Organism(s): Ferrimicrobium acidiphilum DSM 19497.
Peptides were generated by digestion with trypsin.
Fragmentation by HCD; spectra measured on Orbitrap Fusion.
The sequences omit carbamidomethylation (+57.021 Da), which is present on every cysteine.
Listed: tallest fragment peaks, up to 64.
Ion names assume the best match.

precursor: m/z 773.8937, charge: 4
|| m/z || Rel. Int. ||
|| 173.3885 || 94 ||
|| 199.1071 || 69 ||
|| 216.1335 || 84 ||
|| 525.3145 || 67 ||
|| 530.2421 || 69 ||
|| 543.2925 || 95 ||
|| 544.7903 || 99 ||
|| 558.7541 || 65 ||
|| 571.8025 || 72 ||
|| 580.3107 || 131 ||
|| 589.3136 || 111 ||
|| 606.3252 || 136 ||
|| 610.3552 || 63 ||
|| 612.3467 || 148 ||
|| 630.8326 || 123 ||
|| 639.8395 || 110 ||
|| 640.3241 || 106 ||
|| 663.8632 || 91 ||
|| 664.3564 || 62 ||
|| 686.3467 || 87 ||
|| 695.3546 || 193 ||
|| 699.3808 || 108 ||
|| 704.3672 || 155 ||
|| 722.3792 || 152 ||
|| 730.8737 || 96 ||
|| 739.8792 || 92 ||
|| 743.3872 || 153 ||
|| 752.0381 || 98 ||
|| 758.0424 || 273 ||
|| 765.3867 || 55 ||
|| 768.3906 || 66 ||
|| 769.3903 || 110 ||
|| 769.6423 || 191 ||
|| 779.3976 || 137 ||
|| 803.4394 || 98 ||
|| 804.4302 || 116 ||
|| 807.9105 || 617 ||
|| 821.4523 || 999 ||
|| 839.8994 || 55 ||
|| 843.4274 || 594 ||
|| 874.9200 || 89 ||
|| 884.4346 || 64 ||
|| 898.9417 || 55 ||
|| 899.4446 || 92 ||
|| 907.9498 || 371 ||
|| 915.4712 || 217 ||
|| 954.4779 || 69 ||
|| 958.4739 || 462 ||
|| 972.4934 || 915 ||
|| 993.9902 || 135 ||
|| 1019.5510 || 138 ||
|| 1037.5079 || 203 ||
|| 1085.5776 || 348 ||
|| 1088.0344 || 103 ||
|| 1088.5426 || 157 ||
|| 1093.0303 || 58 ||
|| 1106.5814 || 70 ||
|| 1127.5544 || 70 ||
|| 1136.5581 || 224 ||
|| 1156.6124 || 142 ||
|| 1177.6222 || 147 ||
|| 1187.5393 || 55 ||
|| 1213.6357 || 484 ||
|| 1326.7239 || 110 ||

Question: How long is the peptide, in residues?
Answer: 32 residues.

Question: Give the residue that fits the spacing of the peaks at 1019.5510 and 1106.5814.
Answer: The gap equals 87.0304 and corresponds to serine (S), which has a residue mass of 87.0320.

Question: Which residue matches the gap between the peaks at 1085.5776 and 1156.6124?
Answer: Observed difference: 71.0348. Matching residue: alanine (A). Residue mass: 71.0371.

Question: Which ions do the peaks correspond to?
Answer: 525.3145 = y5, 612.3467 = y6 +S, 743.3872 = y7 +M, 915.4712 = y9 +AT, 972.4934 = y10 +G, 1085.5776 = y11 +L, 543.2925 = y11^2, 1156.6124 = y12 +A, 1213.6357 = y13 +G, 1326.7239 = y14 +L, 663.8632 = y14^2, 699.3808 = y15^2 +A, 779.3976 = y16^2 +C, 807.9105 = y17^2 +G, 843.4274 = y18^2 +A, 907.9498 = y19^2 +Q(deam), 958.4739 = y20^2 +T, 993.9902 = y21^2 +A, 1037.5079 = y22^2 +S, 1088.0344 = y23^2 +T, 1136.5581 = y24^2 +P, 758.0424 = y24^3, 216.1335 = b2 +SK, 722.3792 = b7, 821.4523 = b8 +V, 1019.5510 = b10 +PT, 1106.5814 = b11 +S, 1177.6222 = b12 +A, 589.3136 = b12^2, 639.8395 = b13^2 +T, 739.8792 = b15^2 +Q(deam)A, 768.3906 = b16^2 +G, 954.4779 = y10-H2O, 898.9417 = y19-H2O^2, 1127.5544 = y24-H2O^2, 199.1071 = b2-NH3, 803.4394 = b8-H2O, 804.4302 = b8-NH3, 544.7903 = b11-H2O^2, 580.3107 = b12-H2O^2, 630.8326 = b13-H2O^2, 695.3546 = b14-H2O^2, 730.8737 = b15-H2O^2, 874.9200 = b18-H2O^2, 769.3903 = precursor-H2O^4, 769.6423 = precursor-NH3^4, 606.3252 = int(PNPPTV), 899.4446 = y19-H2O^2 M+1, 1088.5426 = y23^2 M+1

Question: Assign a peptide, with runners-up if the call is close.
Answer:
1) SKPNPPTVPTSATQ(deam)AGCALGALGATMSGHLAK (prob. 0.98)

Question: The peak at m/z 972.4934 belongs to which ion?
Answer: What appears at m/z 972.4934 is y10, namely the last 10 residues (GATMSGHLAK), charge 1+.

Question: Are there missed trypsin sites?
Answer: No, none.

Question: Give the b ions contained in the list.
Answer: b2, b7, b8, b10, b11, b12, b13, b15 and b16.

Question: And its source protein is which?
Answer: Uncharacterized protein (FEAC_24340, A0A0D8FRA0), residues 49 to 80.